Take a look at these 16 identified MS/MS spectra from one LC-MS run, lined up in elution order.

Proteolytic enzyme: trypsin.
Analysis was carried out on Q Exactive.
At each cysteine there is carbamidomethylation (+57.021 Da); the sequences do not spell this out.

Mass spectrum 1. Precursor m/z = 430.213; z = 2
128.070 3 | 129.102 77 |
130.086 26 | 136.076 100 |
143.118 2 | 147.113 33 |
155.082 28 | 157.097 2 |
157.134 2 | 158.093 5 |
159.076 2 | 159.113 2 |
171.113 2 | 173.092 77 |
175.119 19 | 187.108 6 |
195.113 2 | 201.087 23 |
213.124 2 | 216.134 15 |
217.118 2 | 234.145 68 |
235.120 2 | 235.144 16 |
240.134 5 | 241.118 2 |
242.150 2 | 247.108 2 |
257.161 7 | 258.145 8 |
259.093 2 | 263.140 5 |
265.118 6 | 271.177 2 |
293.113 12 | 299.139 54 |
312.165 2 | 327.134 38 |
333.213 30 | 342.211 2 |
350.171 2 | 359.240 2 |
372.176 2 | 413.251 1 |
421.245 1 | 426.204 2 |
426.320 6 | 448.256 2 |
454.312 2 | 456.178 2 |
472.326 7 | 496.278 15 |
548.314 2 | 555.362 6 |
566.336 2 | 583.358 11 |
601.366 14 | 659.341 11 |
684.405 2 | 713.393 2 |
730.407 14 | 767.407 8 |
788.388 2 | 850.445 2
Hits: {"AEYSYVK": "fairly confident, 95%"}
Mods: none | Share of listed intensity explained: 45% | Order not fixed by the main ion series: S4-V6
Interpreted peaks: 129.102: y1-H2O | 130.086: y1-NH3 | 136.076: Y immonium | 147.113: y1 | 173.092: a2 | 201.087: b2 | 350.171: int SYV | 496.278: y4 | 659.341: y5 | 788.388: y6

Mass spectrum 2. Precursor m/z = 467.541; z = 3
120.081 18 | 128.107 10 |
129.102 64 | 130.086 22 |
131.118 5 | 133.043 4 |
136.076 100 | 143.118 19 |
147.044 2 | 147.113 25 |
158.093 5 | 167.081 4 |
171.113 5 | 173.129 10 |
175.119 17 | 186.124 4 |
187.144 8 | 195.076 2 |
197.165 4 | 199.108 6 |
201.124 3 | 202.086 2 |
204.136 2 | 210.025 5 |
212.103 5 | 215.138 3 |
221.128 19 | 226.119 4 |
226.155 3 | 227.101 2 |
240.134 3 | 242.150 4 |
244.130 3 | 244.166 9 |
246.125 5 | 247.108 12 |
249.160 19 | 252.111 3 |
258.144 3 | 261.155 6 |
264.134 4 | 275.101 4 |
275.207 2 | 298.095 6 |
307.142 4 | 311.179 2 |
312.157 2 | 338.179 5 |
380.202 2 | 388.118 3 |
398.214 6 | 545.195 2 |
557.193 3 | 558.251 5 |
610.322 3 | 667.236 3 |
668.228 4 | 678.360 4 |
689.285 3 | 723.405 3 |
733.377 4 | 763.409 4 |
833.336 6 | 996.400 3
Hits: {"YLQYGSMCHNK": "confident, 99%"}
Mods: only the fixed ones | Share of listed intensity explained: 49% | Order not fixed by the main ion series: Y1-Q3, G5-S6, M7-C8
Interpreted peaks: 129.102: y1-H2O | 130.086: y1-NH3 | 133.043: C(cam) immonium | 136.076: Y immonium | 147.113: y1 | 244.130: y2-NH3 | 249.160: a2 | 261.155: y2 | 380.202: y3-H2O | 398.214: y3 | 689.285: y5 | 833.336: y7 | 996.400: y8

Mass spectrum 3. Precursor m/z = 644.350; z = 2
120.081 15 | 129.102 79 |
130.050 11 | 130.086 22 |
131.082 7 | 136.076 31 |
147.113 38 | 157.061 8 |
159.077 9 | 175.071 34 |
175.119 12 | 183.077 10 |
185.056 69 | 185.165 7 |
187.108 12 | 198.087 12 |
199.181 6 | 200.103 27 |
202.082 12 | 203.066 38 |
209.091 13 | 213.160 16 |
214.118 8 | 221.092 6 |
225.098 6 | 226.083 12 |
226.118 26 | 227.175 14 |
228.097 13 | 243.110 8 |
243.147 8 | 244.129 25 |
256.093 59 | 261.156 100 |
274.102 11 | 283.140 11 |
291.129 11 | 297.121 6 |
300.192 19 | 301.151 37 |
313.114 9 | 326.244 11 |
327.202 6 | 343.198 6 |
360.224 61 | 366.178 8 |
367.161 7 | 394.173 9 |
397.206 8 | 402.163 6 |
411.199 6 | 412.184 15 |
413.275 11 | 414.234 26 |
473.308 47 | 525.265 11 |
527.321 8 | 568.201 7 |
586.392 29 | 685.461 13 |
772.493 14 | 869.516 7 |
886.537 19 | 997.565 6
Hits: {"DSAQNSVIIVNK": "confident, 99%"}
Mods: none | Share of listed intensity explained: 77% | Order not fixed by the main ion series: D1-S2
Interpreted peaks: 129.102: y1-H2O | 130.086: y1-NH3 | 131.082: int SA-CO | 147.113: y1 | 159.077: int SA | 175.071: a2 | 185.056: b2-H2O | 185.165: int VI-CO | 187.108: int SV | 199.181: int II-CO | 200.103: int AQ | 202.082: int NS | 203.066: b2 | 213.160: int VI | 214.118: int VN | 227.175: int II | 243.110: int QN | 243.147: y2-H2O | 244.129: y2-NH3 | 256.093: b3-H2O | 261.156: y2 | 274.102: b3 | 283.140: int NSV-H2O | 300.192: int SVI | 301.151: int NSV | 326.244: int VII | 327.202: int IVN | 343.198: y3-NH3 | 360.224: y3 | 402.163: b4 | 413.275: int SVII | 414.234: int NSVI | 473.308: y4 | 586.392: y5 | 685.461: y6 | 772.493: y7 | 869.516: y8-NH3 | 886.537: y8 | 997.565: y9-NH3

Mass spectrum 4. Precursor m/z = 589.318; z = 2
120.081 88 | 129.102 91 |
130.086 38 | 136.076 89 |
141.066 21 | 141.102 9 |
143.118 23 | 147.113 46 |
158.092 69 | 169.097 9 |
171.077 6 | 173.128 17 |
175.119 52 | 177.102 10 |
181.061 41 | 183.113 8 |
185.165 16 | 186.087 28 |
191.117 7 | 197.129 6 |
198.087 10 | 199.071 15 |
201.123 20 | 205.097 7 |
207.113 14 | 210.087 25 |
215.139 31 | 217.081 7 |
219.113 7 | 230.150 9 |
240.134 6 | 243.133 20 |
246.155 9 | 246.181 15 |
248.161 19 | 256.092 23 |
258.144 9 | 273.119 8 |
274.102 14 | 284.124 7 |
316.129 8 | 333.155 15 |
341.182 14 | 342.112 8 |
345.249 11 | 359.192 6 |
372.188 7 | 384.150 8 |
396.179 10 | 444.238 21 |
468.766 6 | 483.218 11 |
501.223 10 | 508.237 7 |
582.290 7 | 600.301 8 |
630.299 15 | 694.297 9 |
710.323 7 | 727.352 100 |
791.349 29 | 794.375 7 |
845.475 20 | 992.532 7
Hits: {"NAFGGGTEVVVK": "fairly confident, 90%"}
Mods: none | Share of listed intensity explained: 34% | Order not fixed by the main ion series: N1-A2, G4-V9
Interpreted peaks: 120.081: F immonium | 129.102: y1-H2O | 130.086: y1-NH3 | 147.113: y1 | 158.092: a2 | 186.087: b2 | 246.181: y2 | 273.119: int GGGT | 316.129: b3-NH3 | 333.155: b3 | 345.249: y3 | 845.475: y9 | 992.532: y10

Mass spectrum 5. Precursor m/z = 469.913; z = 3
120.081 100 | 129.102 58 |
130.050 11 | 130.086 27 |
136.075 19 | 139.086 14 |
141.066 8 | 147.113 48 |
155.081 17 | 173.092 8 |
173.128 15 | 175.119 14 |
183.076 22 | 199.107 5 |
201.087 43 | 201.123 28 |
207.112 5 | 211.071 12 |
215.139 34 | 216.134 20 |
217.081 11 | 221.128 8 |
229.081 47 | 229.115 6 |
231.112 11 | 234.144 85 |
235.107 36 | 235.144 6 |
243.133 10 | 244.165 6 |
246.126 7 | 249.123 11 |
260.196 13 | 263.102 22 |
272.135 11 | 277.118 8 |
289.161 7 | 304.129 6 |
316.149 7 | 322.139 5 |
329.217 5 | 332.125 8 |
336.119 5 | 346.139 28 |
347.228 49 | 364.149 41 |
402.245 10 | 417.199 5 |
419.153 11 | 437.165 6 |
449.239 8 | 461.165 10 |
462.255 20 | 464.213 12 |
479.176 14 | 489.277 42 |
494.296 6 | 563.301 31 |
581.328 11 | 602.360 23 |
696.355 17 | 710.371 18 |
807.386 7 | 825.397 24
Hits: {"DQKDGYVLSLNR": "fairly confident, 90%"}
Mods: none | Share of listed intensity explained: 13% | Order not fixed by the main ion series: D1-V7
Interpreted peaks: 136.075: Y immonium | 175.119: y1 | 235.107: b4-H2O^2 | 272.135: y2-NH3 | 289.161: y2 | 402.245: y3 | 489.277: y4 | 602.360: y5

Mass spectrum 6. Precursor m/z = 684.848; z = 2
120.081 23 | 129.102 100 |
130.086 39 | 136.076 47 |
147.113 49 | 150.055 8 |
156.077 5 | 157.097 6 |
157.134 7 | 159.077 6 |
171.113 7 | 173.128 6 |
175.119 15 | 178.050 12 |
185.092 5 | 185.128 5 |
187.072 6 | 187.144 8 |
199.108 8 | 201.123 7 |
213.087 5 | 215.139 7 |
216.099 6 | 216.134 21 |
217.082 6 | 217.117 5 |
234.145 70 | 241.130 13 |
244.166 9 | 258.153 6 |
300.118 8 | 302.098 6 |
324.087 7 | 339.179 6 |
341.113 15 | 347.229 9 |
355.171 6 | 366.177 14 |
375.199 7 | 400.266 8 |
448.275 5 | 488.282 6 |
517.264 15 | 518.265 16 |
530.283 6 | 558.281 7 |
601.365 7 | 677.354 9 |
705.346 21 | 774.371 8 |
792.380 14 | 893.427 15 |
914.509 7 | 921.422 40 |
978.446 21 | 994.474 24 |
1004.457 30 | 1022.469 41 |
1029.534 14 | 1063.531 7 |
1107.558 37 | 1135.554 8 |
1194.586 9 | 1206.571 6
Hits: {"TRNWFSETISK": "confident, 99%"}
Mods: none | Share of listed intensity explained: 65% | Order not fixed by the main ion series: T1-R2, N3-W4
Interpreted peaks: 120.081: F immonium | 129.102: y1-H2O | 130.086: y1-NH3 | 147.113: y1 | 173.128: int IS-CO | 187.144: int TI-CO | 201.123: int IS | 215.139: int TI | 216.134: y2-H2O | 217.082: int SE | 217.117: y2-NH3 | 234.145: y2 | 241.130: b2-NH3 | 258.153: b2 | 347.229: y3 | 355.171: b3-NH3 | 448.275: y4 | 530.283: a4 | 558.281: b4 | 677.354: a5 | 705.346: b5 | 774.371: b6-H2O | 792.380: b6 | 893.427: a7 | 921.422: b7 | 994.474: a8 | 1004.457: b8-H2O | 1022.469: b8 | 1107.558: a9 | 1135.554: b9

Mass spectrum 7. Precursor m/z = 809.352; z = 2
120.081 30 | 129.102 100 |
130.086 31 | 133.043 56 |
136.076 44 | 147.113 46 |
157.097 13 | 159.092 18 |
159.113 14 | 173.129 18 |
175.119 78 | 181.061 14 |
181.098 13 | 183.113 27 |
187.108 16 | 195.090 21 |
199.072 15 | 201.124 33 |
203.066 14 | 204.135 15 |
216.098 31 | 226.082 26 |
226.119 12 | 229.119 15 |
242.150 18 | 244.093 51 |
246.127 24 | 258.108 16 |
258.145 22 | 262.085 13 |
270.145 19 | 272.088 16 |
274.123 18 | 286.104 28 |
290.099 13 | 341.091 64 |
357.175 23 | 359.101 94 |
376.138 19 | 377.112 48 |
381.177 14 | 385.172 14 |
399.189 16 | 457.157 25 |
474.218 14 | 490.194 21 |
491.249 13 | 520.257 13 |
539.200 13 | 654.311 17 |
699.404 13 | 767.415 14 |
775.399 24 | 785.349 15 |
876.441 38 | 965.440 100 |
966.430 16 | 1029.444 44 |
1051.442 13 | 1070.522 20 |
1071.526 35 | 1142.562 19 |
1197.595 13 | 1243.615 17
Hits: {"ESCLVPM(+15.99)MYQESK": "fairly confident, 90%", "ESCLVPMM(+15.99)YQESK": "doubtful, 5%"}
Same sequence; the site is what is uncertain.
Mods: oxidation on M7 | Share of listed intensity explained: 40% | Order not fixed by the main ion series: E1-C3, P6-M7, Q10-S12
Interpreted peaks (top candidate): 129.102: y1-H2O | 130.086: y1-NH3 | 133.043: C(cam) immonium | 136.076: Y immonium | 147.113: y1 | 199.072: b2-H2O | 359.101: b3-H2O | 376.138: int PM(+15.99)M | 377.112: b3 | 474.218: y4-NH3 | 490.194: b4 | 491.249: y4 | 539.200: int PM(+15.99)MY | 654.311: y5 | 785.349: y6 | 965.440: y8-CH4SO | 1029.444: y8

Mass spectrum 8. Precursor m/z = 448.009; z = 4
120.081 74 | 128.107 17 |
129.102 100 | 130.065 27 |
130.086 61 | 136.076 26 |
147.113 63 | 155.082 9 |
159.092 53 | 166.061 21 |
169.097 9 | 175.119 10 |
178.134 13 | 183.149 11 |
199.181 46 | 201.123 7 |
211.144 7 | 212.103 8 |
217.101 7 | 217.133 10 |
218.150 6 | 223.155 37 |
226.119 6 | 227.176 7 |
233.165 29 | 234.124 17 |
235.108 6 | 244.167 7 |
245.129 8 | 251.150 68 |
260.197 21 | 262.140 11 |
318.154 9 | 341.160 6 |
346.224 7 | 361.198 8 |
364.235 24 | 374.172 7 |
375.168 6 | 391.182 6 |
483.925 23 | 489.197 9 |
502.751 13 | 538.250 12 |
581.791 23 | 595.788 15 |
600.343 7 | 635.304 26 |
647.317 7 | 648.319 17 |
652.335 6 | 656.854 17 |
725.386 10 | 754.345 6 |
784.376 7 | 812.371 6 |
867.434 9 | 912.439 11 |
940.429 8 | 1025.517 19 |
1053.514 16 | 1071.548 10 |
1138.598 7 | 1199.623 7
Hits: {"LLLHLQGEREPGWLK": "confident, 99%"}
Mods: none | Share of listed intensity explained: 39% | Order not fixed by the main ion series: G7-E10, P11-W13
Interpreted peaks: 129.102: y1-H2O | 130.086: y1-NH3 | 147.113: y1 | 159.092: W immonium | 199.181: a2 | 227.176: b2 | 260.197: y2 | 341.160: int PGW | 364.235: int LLH | 483.925: y12^3 | 600.343: y5 | 656.854: y11^2 | 725.386: y12^2 | 1071.548: y9 | 1199.623: y10

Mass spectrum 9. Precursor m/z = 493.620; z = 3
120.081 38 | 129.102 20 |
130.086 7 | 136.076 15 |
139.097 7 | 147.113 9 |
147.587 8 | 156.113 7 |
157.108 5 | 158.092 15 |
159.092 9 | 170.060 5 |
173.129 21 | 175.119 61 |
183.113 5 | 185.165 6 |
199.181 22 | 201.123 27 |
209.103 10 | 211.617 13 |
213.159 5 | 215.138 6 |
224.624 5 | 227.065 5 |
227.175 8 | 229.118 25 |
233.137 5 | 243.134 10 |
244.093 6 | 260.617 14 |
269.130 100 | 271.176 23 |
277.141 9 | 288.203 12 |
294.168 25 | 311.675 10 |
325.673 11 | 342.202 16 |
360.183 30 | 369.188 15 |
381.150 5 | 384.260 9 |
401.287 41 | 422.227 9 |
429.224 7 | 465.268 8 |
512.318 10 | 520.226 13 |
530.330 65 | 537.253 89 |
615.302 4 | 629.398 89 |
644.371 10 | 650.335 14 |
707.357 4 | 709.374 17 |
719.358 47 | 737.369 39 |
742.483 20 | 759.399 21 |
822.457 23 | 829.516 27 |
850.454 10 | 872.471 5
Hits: {"RHQDLSIVELLR": "confident, 99%"}
Mods: none | Share of listed intensity explained: 83% | Order not fixed by the main ion series: R1-H2
Interpreted peaks: 147.587: b2^2 | 157.108: y1-H2O | 158.092: y1-NH3 | 173.129: int LS-CO | 175.119: y1 | 183.113: int LS-H2O | 185.165: int IV-CO | 199.181: int LL-CO | 201.123: int LS | 211.617: b3^2 | 213.159: int IV | 215.138: int EL-CO | 227.175: int LL | 229.118: int DL | 243.134: int EL | 244.093: int QD | 260.617: b4-NH3^2 | 269.130: b4^2 | 271.176: y2-NH3 | 277.141: b2-NH3 | 288.203: y2 | 294.168: b2 | 325.673: b5^2 | 342.202: int IVE | 360.183: b6-H2O^2 | 369.188: b6^2 | 381.150: int HQD | 384.260: y3-NH3 | 401.287: y3 | 422.227: b3 | 512.318: y4-H2O | 520.226: b4-NH3 | 530.330: y4 | 537.253: b4 | 629.398: y5 | 650.335: b5 | 709.374: a6 | 719.358: b6-H2O | 737.369: b6 | 742.483: y6 | 822.457: a7 | 829.516: y7 | 850.454: b7

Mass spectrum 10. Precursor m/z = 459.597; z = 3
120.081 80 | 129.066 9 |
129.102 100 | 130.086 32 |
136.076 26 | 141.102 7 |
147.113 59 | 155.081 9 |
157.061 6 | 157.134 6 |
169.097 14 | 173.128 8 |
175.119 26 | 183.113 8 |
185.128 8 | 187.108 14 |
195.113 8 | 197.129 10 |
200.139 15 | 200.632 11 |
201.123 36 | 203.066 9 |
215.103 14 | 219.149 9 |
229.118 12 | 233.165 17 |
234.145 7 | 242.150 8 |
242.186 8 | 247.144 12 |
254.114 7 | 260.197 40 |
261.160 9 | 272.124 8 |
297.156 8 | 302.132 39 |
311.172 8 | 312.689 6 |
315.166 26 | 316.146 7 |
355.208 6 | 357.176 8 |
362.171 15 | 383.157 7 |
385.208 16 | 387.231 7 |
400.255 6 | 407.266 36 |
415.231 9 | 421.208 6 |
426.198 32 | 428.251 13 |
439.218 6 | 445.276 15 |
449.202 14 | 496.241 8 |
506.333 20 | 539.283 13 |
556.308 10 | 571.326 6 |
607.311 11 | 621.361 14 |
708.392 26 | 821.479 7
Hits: {"AKDLQLSDVFLK": "confident, 99%"}
Mods: none | Share of listed intensity explained: 57% | Order not fixed by the main ion series: A1-K2
Interpreted peaks: 120.081: F immonium | 129.102: y1-H2O | 130.086: y1-NH3 | 147.113: y1 | 183.113: b2-NH3 | 200.139: b2 | 242.186: y2-H2O | 260.197: y2 | 297.156: b3-H2O | 302.132: int SDV | 315.166: b3 | 357.176: int DLQ | 362.171: int DVF | 400.255: a4 | 407.266: y3 | 428.251: b4 | 449.202: int SDVF | 506.333: y4 | 539.283: b5-NH3 | 556.308: b5 | 621.361: y5 | 708.392: y6 | 821.479: y7

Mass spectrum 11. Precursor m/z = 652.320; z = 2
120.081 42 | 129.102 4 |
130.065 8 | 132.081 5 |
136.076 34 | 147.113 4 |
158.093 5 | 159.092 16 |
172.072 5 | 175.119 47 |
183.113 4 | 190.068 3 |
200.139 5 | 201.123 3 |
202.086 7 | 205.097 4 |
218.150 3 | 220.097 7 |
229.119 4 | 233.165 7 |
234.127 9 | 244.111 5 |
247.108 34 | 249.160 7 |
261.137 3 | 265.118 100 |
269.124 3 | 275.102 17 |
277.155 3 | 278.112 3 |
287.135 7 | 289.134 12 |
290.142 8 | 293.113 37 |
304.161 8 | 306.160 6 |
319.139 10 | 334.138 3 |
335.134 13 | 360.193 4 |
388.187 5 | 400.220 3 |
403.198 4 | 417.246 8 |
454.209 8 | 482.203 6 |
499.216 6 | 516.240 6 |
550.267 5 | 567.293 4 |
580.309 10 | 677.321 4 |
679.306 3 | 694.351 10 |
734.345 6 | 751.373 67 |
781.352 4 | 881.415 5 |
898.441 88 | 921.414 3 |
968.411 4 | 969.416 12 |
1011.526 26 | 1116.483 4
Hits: {"EYIFGNYIER": "confident, 99%"}
Mods: none | Share of listed intensity explained: 72% | Order not fixed by the main ion series: E1-Y2
Interpreted peaks: 120.081: F immonium | 136.076: Y immonium | 158.093: y1-NH3 | 172.072: int GN | 175.119: y1 | 205.097: int FG | 249.160: int YI-CO | 265.118: a2 | 275.102: b2-H2O | 277.155: int YI | 278.112: int NY | 287.135: y2-NH3 | 293.113: b2 | 304.161: y2 | 319.139: int FGN | 335.134: int GNY | 388.187: b3-H2O | 400.220: y3-NH3 | 417.246: y3 | 482.203: int FGNY | 580.309: y4 | 677.321: y5-NH3 | 694.351: y5 | 734.345: y6-NH3 | 751.373: y6 | 881.415: y7-NH3 | 898.441: y7 | 1011.526: y8

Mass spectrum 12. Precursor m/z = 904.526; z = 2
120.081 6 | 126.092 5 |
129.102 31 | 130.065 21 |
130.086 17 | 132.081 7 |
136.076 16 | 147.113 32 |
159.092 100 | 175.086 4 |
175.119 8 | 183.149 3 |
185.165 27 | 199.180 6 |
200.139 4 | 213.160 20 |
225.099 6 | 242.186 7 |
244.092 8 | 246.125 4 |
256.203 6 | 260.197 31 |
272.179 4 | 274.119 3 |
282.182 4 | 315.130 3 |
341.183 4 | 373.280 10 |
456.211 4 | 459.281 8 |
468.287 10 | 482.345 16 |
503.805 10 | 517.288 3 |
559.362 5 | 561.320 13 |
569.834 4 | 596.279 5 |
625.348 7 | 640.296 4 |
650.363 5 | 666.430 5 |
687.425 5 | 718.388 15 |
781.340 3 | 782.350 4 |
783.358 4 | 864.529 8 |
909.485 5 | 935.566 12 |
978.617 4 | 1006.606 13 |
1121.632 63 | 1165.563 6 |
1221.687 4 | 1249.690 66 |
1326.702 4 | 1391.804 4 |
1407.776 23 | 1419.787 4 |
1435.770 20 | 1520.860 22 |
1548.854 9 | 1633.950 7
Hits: {"VLLRPSPTAADQWILK": "confident, 99%"}
Mods: none | Share of listed intensity explained: 79% | Order not fixed by the main ion series: V1-L2, L3-R4, P5-S6, P7-T8
Interpreted peaks: 129.102: y1-H2O | 130.086: y1-NH3 | 147.113: y1 | 159.092: W immonium | 185.165: a2 | 213.160: b2 | 242.186: y2-H2O | 244.092: int DQ | 260.197: y2 | 315.130: int ADQ | 341.183: int PTAA | 373.280: y3 | 456.211: int PTAAD | 459.281: b9-H2O^2 | 468.287: b9^2 | 482.345: b4 | 503.805: b10^2 | 559.362: y4 | 561.320: b11^2 | 625.348: b12^2 | 666.430: b6 | 687.425: y5 | 718.388: b13^2 | 864.529: b8 | 935.566: b9 | 1006.606: b10 | 1121.632: b11 | 1221.687: a12 | 1249.690: b12 | 1326.702: y12 | 1407.776: a13 | 1435.770: b13 | 1520.860: a14 | 1548.854: b14

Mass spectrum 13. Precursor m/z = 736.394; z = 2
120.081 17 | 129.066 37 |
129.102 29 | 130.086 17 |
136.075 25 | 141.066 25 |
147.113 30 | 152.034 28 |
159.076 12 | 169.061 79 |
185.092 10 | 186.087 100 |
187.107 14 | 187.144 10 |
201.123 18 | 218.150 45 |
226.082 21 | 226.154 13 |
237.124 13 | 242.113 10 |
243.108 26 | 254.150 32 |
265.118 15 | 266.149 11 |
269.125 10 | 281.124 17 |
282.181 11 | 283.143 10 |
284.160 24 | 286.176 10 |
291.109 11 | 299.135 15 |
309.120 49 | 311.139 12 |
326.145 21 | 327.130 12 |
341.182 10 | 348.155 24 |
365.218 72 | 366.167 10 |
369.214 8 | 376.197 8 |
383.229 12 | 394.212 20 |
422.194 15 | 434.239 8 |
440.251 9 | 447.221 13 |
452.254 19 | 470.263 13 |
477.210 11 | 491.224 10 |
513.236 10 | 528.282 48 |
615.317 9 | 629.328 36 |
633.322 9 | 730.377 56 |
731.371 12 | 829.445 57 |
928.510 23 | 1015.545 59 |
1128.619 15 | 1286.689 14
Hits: {"GQGTLSVVTTYFAK": "confident, 99%"}
Mods: none | Share of listed intensity explained: 67% | Order not fixed by the main ion series: G1-Q2
Interpreted peaks: 120.081: F immonium | 129.102: y1-H2O | 130.086: y1-NH3 | 136.075: Y immonium | 141.066: int GT-H2O | 147.113: y1 | 159.076: int GT | 169.061: b2-NH3 | 186.087: b2 | 187.107: int SV | 201.123: y2-NH3 | 218.150: y2 | 226.082: b3-NH3 | 237.124: int TY-CO | 243.108: b3 | 265.118: int TY | 283.143: int YF-CO | 286.176: int SVV | 311.139: int YF | 326.145: b4-H2O | 327.130: b4-NH3 | 348.155: int TTY-H2O | 365.218: y3 | 366.167: int TTY | 513.236: int TTYF | 528.282: y4 | 629.328: y5 | 730.377: y6 | 829.445: y7 | 928.510: y8 | 1015.545: y9 | 1128.619: y10 | 1286.689: y12

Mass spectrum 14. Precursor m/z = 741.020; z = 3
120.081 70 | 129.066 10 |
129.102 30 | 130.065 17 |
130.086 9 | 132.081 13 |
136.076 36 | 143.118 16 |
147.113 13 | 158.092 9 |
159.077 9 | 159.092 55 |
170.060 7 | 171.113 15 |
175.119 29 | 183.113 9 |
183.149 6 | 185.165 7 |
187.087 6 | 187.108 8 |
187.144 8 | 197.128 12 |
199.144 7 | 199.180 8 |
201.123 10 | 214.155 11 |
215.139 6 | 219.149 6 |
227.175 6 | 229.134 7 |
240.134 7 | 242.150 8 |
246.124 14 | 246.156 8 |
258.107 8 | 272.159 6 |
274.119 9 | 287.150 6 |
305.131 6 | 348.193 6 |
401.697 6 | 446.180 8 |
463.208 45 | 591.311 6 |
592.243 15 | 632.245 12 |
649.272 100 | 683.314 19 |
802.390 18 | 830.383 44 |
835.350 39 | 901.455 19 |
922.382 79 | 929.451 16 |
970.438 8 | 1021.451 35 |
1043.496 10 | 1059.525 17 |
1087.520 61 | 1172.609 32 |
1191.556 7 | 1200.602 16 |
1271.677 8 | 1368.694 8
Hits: {"FRDTYFVTGIVSWGEGCAR": "confident, 99%"}
Mods: only the fixed ones | Share of listed intensity explained: 76% | Order not fixed by the main ion series: F1-Y5, G14-E15, G16-C17
Interpreted peaks: 120.081: F immonium | 136.076: Y immonium | 143.118: int GI-CO | 158.092: y1-NH3 | 159.077: int TG | 159.092: W immonium | 171.113: int GI | 175.119: y1 | 183.113: int VT-H2O | 187.108: int VS | 201.123: int VT | 246.124: int SW-CO | 246.156: y2 | 272.159: int TGI | 274.119: int SW | 287.150: b2-NH3 | 348.193: int FVT | 446.180: y4-NH3 | 463.208: y4 | 632.245: y6-NH3 | 649.272: y6 | 683.314: b5 | 802.390: a6 | 830.383: b6 | 835.350: y7 | 901.455: a7 | 922.382: y8 | 929.451: b7 | 1021.451: y9 | 1059.525: a9 | 1087.520: b9 | 1172.609: a10 | 1191.556: y11 | 1200.602: b10 | 1368.694: b12-H2O

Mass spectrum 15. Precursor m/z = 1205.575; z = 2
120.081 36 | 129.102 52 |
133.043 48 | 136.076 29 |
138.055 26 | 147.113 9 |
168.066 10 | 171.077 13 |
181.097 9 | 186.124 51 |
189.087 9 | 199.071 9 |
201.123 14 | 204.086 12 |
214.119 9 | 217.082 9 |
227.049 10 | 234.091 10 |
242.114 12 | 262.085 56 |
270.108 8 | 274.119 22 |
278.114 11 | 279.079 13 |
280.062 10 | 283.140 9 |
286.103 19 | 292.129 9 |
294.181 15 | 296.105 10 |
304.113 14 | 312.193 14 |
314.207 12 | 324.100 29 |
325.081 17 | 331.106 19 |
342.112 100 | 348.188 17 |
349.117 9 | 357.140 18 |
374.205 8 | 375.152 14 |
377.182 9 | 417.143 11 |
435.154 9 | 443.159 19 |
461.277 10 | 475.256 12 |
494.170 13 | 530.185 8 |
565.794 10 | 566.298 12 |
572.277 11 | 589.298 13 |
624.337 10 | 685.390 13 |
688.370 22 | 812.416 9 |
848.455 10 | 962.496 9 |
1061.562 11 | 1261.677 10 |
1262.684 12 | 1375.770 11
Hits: {"STGKPTLYNVSLIMSDTASTCY via the M+1 peak": "fairly confident, 90%"}
Mods: only the fixed ones | Share of listed intensity explained: 49% | Order not fixed by the main ion series: S1-T2, G3-K4, P5-L7, S11-L12, I13-A18, C21-Y22
Interpreted peaks: 133.043: C(cam) immonium | 136.076: Y immonium | 171.077: b2-H2O | 189.087: b2 | 286.103: int SDT-H2O | 294.181: int PTL-H2O | 304.113: int SDT | 312.193: int PTL | 314.207: int SLI | 324.100: y2-H2O | 331.106: int STC-H2O | 342.112: y2 | 349.117: int STC | 374.205: b4 | 375.152: int SDTA | 377.182: int YNV | 435.154: int MSDT | 443.159: y3 | 475.256: int PTLY | 530.185: y4 | 565.794: b11-H2O^2 | 566.298: b11-H2O^2 13C | 589.298: int PTLYN | 685.390: b7 | 688.370: int PTLYNV | 848.455: b8 | 962.496: b9 | 1061.562: b10 | 1261.677: b12 | 1262.684: b12 13C

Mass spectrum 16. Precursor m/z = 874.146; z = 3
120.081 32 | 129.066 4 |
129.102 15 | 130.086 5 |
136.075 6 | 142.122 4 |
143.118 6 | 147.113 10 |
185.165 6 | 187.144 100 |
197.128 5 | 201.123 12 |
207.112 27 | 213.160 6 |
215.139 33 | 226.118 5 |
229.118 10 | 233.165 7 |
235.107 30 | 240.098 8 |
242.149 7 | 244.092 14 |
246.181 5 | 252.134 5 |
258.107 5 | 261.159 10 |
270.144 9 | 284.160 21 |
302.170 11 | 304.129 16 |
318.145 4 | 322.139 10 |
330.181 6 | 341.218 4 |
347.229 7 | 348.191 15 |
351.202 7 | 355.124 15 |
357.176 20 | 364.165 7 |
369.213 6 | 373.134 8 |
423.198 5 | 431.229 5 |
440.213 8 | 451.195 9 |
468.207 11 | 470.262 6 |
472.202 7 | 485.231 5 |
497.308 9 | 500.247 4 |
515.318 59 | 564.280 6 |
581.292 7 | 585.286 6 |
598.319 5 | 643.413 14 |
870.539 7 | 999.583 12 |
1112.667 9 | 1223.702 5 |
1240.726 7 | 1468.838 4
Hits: {"TLSFSFLVEQDIQIENLKPATVK": "confident, 99%"}
Mods: none | Share of listed intensity explained: 85% | Order not fixed by the main ion series: T1-L2, F4-Q10, D11-I12, N16-L17, P19-A20
Interpreted peaks: 120.081: F immonium | 129.102: y1-H2O | 130.086: y1-NH3 | 147.113: y1 | 185.165: int LV-CO | 187.144: a2 | 197.128: b2-H2O | 201.123: y4-NH3^2 | 207.112: int SF-CO | 213.160: int LV | 215.139: b2 | 229.118: int VE | 233.165: int FL-CO | 235.107: int SF | 240.098: int EQ-H2O | 242.149: int IQ | 244.092: int QD | 246.181: y2 | 252.134: int PAT-H2O | 258.107: int EQ | 261.159: int FL | 270.144: int PAT | 284.160: b3-H2O | 302.170: b3 | 304.129: int SFS-H2O | 322.139: int SFS | 330.181: int LSF-H2O | 347.229: y3 | 348.191: int LSF | 355.124: int EQD-H2O | 357.176: int VEQ | 369.213: int PATV | 373.134: int EQD | 431.229: b4-H2O | 470.262: int LVEQ | 472.202: int VEQD | 497.308: y5-H2O | 515.318: y5 | 643.413: y6 | 870.539: y8 | 999.583: y9 | 1112.667: y10 | 1223.702: y11-NH3 | 1240.726: y11 | 1468.838: y13